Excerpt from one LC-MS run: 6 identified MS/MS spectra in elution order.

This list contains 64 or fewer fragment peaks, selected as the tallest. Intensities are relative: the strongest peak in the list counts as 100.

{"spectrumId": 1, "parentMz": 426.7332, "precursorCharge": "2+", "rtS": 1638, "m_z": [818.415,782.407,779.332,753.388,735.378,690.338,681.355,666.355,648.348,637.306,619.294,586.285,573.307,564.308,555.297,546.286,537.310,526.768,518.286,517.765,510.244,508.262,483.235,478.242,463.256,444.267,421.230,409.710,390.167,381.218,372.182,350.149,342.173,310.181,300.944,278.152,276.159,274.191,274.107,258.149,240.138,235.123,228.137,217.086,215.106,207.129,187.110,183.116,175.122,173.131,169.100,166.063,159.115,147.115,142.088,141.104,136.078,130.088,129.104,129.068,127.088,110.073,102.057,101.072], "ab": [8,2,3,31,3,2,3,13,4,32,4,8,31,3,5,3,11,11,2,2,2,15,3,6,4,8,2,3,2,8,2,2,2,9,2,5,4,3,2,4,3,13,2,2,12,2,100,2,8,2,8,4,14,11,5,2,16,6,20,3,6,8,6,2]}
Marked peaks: 147.115: y1, 310.181: y2, 381.218: y3, 537.310: y5, 666.355: y6, 753.388: y7, 187.110: b2, 129.104: y1-H2O, 130.088: y1-NH3, 648.348: y6-H2O, 735.378: y7-H2O, 169.100: b2-H2O, 159.115: a2, 217.086: internal SE, 228.137: internal GVA, 274.107: internal SEG, 102.057: imm E, 136.078: imm Y
Hits:
#1 VSEGVAYK [confident, 99%]
Measured neutral mass: 851.452 Da

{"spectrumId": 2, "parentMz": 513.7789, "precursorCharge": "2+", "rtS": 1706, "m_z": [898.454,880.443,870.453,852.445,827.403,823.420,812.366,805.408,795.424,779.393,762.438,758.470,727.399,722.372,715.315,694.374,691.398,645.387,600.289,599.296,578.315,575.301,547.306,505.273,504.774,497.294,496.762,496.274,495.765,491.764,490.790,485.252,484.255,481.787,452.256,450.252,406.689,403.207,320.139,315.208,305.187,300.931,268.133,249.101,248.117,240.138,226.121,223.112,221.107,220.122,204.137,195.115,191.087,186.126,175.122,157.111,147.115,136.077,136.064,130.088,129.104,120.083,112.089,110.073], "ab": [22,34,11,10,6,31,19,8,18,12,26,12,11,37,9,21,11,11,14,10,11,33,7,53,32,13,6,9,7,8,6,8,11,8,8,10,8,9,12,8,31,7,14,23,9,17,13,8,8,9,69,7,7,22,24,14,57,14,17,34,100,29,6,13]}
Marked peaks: 147.115: y1, 204.137: y2, 305.187: y3, 452.256: y4, 870.453: y8, 575.301: b5, 722.372: b6, 823.420: b7, 880.443: b8, 129.104: y1-H2O, 130.088: y1-NH3, 186.126: y2-H2O, 805.408: b7-H2O, 403.207: b7-H2O^2, 547.306: a5, 694.374: a6, 795.424: a7, 852.445: a8, 504.774: precursor-H2O^2, 112.089: imm R-NH3, 120.083: imm F, 136.077: imm Y
Hits:
#1 RPTGYFTGK [confident, 99%]
Measured neutral mass: 1025.543 Da
Probably co-isolated: ARQENKPDYFDR/3 at m/z 513.59, with 175.122: y1, 485.252: b4, 599.296: b5, 600.289: y4, 715.315: y5, 727.399: b6, 812.366: y6

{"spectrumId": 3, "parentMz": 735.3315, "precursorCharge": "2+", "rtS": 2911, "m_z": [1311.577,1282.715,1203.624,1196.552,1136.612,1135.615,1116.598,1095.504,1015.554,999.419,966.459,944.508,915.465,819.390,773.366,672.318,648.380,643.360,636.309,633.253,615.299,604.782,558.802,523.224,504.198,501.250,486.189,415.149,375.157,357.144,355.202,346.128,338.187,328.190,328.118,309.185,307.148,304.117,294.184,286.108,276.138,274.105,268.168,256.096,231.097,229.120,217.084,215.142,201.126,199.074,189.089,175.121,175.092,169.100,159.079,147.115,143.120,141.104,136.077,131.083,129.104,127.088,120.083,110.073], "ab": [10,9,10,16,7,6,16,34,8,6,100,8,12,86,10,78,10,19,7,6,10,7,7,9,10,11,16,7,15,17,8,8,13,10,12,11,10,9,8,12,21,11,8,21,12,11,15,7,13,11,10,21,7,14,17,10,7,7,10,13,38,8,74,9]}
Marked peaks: 175.121: y1, 338.187: y2, 501.250: y3, 615.299: y4, 672.318: y5, 819.390: y6, 966.459: y7, 1095.504: y8, 1196.552: y9, 1311.577: y10, 159.079: b2, 274.105: b3, 375.157: b4, 504.198: b5, 256.096: b3-H2O, 357.144: b4-H2O, 486.189: b5-H2O, 633.253: b6-H2O, 131.083: a2, 189.089: internal DT-CO, 199.074: internal DT-H2O, 217.084: internal DT, 286.108: internal SDT-H2O, 304.117: internal SDT, 328.118: internal DTE-H2O, 346.128: internal DTE, 120.083: imm F, 136.077: imm Y
Hits:
#1 ASDTEFFGNYYR [confident, 99%]
Measured neutral mass: 1468.648 Da
Probably co-isolated: APVSPWGQPALGYK/2 at m/z 735.90, with 147.115: y1, 169.100: b2, 268.168: b3, 355.202: b4, 648.380: y6, 1116.598: y10, 1203.624: y11

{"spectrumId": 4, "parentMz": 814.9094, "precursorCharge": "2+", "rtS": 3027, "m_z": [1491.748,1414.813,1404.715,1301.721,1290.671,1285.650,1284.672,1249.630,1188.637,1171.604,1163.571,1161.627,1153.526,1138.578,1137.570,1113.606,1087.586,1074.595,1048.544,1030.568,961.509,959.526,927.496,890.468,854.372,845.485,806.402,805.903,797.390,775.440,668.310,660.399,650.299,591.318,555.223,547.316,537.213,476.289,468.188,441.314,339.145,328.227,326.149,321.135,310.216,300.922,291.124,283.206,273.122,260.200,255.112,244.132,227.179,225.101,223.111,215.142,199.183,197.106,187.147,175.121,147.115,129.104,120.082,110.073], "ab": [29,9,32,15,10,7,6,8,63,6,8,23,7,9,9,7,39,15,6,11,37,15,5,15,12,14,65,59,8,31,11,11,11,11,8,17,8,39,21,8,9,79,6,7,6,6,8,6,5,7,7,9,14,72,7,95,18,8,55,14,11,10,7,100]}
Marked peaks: 175.121: y1, 476.289: y4, 591.318: y5, 775.440: y7, 890.468: y8, 961.509: y9, 1074.595: y10, 1161.627: y11, 1290.671: y12, 1404.715: y13, 1491.748: y14, 225.101: b2, 339.145: b3, 468.188: b4, 555.223: b5, 668.310: b6, 854.372: b8, 1153.526: b11, 321.135: b3-H2O, 537.213: b5-H2O, 650.299: b6-H2O, 197.106: a2, 805.903: precursor-H2O^2, 806.402: precursor-NH3^2, 187.147: internal TL-CO, 215.142: internal TL, 110.073: imm H
Hits:
#1 HSNESIADAIDSTLR [confident, 99%]
Measured neutral mass: 1627.804 Da

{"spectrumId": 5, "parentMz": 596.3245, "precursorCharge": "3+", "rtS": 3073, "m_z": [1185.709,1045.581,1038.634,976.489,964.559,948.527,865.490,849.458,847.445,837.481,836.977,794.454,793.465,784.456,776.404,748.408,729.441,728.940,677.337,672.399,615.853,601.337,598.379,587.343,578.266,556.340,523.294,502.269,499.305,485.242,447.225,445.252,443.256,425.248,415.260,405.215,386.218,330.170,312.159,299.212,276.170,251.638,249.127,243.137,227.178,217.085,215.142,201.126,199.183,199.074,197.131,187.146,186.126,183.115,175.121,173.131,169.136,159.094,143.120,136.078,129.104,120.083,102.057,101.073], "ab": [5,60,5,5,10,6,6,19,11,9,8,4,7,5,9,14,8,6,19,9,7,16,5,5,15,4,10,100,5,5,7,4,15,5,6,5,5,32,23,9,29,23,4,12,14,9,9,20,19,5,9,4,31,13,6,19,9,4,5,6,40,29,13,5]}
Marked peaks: 447.225: y4, 578.266: y5, 677.337: y6, 776.404: y7, 847.445: y8, 976.489: y9, 129.104: y1-H2O, 186.126: y2-H2O, 330.170: y6-H2O^2, 793.465: b7-H2O, 794.454: b7-NH3, 101.073: a1, 102.057: imm E
Hits:
#1 QKEIAQLEAVVMNEGK [probable, 90%]
Measured neutral mass: 1785.952 Da

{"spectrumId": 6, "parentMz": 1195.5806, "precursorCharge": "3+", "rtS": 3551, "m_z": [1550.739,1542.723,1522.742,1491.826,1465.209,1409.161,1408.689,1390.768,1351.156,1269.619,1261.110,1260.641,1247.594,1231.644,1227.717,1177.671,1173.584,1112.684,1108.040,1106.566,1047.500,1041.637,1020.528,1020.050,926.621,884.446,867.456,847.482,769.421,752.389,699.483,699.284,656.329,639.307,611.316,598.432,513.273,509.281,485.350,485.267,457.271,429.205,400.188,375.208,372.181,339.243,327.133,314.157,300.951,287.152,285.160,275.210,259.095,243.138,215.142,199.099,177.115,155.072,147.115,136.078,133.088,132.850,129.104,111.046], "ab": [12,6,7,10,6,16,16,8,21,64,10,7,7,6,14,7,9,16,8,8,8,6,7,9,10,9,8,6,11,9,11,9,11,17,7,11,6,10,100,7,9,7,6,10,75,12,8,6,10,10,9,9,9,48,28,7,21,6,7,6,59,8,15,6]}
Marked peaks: 147.115: y1, 275.210: y2, 485.350: y4, 598.432: y5, 699.483: y6, 926.621: y8, 1041.637: y9, 1112.684: y10, 1227.717: y11, 1390.768: y12, 1491.826: y13, 1106.566: y19^2, 1269.619: y22^2, 1351.156: y23^2, 1408.689: y24^2, 1465.209: y25^2, 1550.739: y27^2, 243.138: b2, 372.181: b3, 485.267: b4, 656.329: b6, 769.421: b7, 884.446: b8, 1047.500: b9, 129.104: y1-H2O, 1260.641: y22-H2O^2, 1261.110: y22-NH3^2, 639.307: b6-NH3, 752.389: b7-NH3, 215.142: a2, 457.271: a4, 259.095: internal EE, 285.160: internal IGN, 327.133: internal PND, 339.243: internal PLK, 400.188: internal GNLD, 429.205: internal EEIG, 699.284: internal PNDWAD, 136.078: imm Y
Hits:
#1 IEEIGNLDYPNDWADSNFTYDADNLTIPLKK [probable, 90%]
Measured neutral mass: 3583.720 Da

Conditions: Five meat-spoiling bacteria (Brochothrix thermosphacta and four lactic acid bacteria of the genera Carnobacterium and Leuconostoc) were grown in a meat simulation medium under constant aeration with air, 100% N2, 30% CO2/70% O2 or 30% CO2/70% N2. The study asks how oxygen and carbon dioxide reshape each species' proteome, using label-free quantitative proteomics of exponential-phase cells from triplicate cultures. Experimental condition: material: bacterial cells; medium: meat simulation medium; time: exponential growth phase. Digestion: trypsin. Which instrument and fragmentation? Q Exactive HF-X and HCD.